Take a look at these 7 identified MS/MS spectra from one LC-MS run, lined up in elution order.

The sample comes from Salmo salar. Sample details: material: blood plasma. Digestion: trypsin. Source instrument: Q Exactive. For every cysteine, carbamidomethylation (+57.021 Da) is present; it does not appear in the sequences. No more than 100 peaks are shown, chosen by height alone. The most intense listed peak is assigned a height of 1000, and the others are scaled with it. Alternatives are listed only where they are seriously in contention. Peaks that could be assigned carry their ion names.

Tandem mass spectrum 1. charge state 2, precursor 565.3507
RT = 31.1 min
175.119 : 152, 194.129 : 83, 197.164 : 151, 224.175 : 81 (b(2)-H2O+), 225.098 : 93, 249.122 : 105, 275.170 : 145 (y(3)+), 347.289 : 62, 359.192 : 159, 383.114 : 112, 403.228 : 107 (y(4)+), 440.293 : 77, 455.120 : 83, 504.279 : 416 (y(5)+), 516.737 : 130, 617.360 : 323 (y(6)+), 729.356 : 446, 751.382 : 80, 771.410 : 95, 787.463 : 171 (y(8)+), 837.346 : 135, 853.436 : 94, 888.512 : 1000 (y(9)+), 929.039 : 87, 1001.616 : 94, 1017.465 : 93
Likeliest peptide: KITGIITQGAK
ID confidence: very high, 99%
Also possible: n/a
Measured neutral mass: 1128.687 Da; Order taken from the database: K1-I2, G4-I5, G9-K11

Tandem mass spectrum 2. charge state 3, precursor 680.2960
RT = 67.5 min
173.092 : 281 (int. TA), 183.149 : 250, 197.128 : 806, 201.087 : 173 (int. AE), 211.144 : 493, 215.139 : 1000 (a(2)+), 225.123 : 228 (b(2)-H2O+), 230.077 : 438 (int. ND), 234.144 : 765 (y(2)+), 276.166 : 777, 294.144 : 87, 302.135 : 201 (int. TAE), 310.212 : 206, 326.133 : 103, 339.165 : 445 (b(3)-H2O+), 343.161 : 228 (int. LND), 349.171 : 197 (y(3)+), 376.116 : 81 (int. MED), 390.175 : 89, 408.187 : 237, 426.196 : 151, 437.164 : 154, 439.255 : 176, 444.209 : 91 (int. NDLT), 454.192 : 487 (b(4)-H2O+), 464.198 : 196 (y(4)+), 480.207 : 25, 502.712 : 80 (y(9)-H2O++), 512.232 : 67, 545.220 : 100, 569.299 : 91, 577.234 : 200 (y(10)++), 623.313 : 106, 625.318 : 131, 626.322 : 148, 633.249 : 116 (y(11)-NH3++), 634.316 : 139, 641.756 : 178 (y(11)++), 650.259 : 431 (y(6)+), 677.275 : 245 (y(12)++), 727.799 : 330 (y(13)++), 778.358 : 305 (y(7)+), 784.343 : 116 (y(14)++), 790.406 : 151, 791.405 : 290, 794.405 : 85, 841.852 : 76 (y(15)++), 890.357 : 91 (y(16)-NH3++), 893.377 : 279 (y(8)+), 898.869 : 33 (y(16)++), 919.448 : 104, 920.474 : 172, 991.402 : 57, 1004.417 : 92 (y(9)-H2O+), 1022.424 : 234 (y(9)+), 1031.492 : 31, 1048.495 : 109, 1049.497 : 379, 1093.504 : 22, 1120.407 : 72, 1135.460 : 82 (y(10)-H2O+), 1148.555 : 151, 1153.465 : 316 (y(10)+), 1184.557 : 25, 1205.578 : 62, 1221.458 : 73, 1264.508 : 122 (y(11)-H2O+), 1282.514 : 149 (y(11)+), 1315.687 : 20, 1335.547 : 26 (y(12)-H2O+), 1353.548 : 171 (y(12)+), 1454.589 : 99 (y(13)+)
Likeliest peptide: ELNDLTAEMEDKADDDSK
ID confidence: very high, 99%
Also possible: n/a
Protein's organism: Salmo salar; Measured neutral mass: 2037.866 Da; Order taken from the database: E1-L2, A13-D14, S17-K18

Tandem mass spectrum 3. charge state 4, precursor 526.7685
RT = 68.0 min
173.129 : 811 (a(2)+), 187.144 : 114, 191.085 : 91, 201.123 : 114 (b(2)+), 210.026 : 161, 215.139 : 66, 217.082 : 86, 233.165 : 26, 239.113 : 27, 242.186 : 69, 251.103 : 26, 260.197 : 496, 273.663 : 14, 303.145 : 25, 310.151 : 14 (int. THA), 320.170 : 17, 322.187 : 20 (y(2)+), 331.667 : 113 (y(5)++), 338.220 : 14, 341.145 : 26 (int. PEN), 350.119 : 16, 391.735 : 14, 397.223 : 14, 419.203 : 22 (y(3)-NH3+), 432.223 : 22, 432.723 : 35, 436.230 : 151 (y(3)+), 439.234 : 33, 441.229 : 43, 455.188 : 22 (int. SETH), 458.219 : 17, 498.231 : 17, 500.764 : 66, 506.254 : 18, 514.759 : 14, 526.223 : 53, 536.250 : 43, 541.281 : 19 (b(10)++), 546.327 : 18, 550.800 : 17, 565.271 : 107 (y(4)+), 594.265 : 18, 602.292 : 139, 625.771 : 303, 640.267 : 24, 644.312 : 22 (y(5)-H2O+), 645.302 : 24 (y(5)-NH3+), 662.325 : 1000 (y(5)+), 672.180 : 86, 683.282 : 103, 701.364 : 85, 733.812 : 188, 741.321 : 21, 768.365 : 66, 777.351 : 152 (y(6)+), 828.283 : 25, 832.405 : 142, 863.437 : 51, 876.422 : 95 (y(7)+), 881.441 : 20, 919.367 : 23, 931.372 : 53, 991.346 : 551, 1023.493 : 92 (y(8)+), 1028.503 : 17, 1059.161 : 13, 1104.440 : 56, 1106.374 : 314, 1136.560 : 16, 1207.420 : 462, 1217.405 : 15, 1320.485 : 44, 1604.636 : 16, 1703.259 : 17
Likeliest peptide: SLSETHANKLFVDPENFR
ID confidence: very high, 99%
Also possible: n/a
Measured neutral mass: 2103.045 Da; Order taken from the database: S1-L2, S3-L10, F17-R18

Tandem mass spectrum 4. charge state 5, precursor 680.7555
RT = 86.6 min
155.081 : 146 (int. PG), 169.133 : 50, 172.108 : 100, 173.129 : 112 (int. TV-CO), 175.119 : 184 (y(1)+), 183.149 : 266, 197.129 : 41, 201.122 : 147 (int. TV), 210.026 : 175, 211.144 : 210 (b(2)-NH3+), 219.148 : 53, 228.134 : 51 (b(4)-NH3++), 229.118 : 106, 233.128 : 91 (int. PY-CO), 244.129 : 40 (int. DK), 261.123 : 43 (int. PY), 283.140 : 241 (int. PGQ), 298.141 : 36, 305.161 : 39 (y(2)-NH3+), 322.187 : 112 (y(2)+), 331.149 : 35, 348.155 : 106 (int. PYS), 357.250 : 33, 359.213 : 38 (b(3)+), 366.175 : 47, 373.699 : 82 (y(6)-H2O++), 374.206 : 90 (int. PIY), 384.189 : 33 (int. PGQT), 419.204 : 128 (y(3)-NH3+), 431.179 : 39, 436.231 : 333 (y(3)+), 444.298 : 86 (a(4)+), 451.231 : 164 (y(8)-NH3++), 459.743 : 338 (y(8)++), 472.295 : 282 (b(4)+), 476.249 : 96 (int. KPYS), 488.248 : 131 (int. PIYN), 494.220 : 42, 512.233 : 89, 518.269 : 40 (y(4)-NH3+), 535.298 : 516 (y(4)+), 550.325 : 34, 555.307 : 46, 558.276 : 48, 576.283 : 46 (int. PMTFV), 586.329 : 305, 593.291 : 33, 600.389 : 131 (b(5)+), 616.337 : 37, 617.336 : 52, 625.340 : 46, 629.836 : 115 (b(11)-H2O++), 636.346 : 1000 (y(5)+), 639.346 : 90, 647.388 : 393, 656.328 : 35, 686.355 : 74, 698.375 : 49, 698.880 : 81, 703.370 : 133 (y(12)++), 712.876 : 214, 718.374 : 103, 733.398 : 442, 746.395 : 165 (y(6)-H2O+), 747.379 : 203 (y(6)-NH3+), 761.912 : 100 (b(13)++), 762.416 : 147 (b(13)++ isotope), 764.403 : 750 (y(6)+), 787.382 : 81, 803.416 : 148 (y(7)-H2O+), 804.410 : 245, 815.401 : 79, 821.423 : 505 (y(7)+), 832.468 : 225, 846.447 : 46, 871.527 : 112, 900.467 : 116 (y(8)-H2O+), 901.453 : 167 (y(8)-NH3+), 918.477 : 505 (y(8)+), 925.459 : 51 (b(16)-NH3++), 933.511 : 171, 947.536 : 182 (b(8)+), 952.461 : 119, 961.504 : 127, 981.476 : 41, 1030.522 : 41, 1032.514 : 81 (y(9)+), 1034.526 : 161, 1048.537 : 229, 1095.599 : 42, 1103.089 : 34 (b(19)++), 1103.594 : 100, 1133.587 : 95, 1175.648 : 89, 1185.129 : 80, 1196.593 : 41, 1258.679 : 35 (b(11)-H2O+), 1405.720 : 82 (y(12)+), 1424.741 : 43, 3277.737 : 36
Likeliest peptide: KVMIKPYSPMTFVQTDKPIYNPGQTVNFR
ID confidence: very high, 99%
Also possible: n/a
Protein's organism: Salmo salar; Measured neutral mass: 3398.741 Da; Order taken from the database: K1-M3, P6-S8, P9-V13, Q14-K17, P18-I19

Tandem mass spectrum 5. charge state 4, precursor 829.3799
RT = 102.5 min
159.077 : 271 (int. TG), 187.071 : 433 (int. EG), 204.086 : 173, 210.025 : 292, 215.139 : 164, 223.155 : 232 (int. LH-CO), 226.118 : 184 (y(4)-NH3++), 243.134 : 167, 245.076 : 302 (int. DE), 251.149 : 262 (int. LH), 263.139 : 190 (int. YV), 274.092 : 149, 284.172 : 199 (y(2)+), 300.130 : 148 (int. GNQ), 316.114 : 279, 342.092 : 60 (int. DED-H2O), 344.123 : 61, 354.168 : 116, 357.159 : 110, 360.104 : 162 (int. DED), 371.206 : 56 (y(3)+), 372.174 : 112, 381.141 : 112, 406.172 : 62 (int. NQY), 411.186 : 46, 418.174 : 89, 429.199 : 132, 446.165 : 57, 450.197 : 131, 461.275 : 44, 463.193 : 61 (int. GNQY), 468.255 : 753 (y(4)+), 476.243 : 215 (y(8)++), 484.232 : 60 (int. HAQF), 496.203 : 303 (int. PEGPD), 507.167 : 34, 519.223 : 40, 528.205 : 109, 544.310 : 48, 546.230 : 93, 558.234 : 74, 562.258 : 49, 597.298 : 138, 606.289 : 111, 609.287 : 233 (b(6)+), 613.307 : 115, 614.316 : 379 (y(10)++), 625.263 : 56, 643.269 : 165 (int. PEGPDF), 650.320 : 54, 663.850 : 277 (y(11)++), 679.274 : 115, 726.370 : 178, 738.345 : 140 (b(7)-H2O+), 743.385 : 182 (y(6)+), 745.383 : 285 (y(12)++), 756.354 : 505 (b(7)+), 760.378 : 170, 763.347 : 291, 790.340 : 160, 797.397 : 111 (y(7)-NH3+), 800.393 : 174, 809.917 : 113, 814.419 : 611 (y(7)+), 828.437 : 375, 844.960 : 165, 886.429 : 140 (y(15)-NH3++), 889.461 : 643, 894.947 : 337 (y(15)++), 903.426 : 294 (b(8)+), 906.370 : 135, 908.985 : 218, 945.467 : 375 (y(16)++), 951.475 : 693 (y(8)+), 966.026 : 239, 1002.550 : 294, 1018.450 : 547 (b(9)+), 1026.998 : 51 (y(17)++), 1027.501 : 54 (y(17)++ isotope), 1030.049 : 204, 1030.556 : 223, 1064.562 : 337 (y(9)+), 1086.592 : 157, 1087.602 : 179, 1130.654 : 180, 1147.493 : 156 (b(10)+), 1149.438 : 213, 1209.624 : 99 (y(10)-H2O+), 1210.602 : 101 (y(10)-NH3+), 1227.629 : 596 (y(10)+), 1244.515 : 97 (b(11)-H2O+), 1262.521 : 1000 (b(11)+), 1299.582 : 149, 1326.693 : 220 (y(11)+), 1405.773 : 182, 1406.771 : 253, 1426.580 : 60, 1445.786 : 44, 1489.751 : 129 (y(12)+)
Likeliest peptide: IPEGPDFFDEDYTGNQYVYLHAQFPSHK
ID confidence: very high, 98%
Also possible: n/a
Protein's organism: Salmo salar; Measured neutral mass: 3313.490 Da; Order taken from the database: I1-D6, G14-Q16, Q23-F24, H27-K28

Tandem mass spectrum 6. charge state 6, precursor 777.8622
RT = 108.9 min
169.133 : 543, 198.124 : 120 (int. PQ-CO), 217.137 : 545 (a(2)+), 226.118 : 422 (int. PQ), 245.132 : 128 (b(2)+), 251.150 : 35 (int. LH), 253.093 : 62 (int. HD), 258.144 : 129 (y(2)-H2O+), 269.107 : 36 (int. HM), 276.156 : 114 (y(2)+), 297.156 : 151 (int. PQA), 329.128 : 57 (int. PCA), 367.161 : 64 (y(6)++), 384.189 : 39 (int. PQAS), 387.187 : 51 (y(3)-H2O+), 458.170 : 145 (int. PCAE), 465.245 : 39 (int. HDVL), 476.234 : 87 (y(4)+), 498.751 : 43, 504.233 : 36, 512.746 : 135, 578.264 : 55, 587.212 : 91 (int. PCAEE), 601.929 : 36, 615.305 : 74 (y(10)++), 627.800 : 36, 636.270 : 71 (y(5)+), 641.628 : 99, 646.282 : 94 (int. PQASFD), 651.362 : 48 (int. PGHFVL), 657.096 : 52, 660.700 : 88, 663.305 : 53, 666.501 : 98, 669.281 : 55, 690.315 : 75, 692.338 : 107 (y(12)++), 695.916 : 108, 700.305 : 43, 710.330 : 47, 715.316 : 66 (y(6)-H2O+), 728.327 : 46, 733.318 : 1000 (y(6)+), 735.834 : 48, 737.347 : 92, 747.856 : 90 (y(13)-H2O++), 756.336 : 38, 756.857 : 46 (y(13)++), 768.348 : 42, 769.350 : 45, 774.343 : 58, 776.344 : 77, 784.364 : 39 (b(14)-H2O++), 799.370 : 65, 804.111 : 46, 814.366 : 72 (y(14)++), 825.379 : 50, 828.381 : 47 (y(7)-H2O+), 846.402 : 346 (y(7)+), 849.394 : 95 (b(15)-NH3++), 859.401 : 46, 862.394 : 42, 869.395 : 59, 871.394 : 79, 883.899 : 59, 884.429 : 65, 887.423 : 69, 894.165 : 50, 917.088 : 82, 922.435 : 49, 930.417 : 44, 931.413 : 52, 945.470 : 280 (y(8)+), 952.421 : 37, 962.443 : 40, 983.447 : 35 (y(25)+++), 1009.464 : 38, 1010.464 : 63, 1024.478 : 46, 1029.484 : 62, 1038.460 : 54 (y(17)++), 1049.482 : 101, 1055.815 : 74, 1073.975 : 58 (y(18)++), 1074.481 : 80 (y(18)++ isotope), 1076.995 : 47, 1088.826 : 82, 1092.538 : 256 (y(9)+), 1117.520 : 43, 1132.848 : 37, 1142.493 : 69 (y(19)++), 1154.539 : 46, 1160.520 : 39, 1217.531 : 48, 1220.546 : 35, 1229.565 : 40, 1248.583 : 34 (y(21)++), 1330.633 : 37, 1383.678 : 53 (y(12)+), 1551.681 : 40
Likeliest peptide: IMPQASFDQLHMVSETVHDVLHACCKDEPGHFVLPCAEEK
ID confidence: high, 90%
Also possible: n/a
Protein's organism: Salmo salar; Measured neutral mass: 4661.130 Da; Order taken from the database: I1-M2, P3-E15, T16-D19, V20-L21, C24-K26, P29-G30, A37-E38, E39-K40

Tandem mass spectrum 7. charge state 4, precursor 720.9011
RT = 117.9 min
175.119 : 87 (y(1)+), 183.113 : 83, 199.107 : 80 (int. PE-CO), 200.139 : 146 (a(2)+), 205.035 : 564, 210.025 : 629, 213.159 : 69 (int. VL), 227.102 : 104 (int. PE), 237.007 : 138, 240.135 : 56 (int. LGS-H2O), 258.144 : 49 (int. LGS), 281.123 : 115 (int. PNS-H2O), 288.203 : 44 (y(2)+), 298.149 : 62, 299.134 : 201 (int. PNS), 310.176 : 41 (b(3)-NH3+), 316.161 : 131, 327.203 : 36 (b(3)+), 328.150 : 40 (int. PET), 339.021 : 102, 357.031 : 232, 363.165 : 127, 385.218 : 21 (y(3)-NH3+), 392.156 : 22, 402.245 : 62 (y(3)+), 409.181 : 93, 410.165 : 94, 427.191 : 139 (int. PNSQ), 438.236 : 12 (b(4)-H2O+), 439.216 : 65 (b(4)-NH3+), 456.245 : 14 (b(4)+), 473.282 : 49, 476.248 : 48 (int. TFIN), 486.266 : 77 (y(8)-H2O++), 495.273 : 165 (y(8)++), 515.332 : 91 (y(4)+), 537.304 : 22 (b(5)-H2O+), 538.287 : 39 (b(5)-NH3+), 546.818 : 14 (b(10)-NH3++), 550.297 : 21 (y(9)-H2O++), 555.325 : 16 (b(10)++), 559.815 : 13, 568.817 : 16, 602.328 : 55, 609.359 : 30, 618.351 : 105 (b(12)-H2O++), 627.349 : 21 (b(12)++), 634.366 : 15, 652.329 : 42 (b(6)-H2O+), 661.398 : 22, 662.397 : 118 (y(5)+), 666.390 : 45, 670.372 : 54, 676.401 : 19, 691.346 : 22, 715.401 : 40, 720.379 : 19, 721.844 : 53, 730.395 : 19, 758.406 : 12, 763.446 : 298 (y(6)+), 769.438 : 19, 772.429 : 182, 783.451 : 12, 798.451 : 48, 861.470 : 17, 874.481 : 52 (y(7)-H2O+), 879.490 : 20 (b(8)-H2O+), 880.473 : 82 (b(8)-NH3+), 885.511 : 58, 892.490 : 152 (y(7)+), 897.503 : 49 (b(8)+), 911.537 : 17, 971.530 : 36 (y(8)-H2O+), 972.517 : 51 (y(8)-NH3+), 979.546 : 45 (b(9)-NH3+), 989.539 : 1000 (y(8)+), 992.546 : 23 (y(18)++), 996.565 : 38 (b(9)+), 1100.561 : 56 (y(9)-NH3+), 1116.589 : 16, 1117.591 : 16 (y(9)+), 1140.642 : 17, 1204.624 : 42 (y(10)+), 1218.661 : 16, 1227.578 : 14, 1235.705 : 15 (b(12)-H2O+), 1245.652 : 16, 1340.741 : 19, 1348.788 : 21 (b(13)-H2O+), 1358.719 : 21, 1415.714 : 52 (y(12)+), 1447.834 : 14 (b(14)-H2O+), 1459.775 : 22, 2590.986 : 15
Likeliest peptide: QVVEVDKVVLGSLVPNSQPETFINIR
ID confidence: very high, 99%
Also possible: n/a
Protein's organism: Salmo salar; Measured neutral mass: 2879.575 Da; Order taken from the database: Q1-V3, V5-V8, G11-S12, L13-V14, P15-N16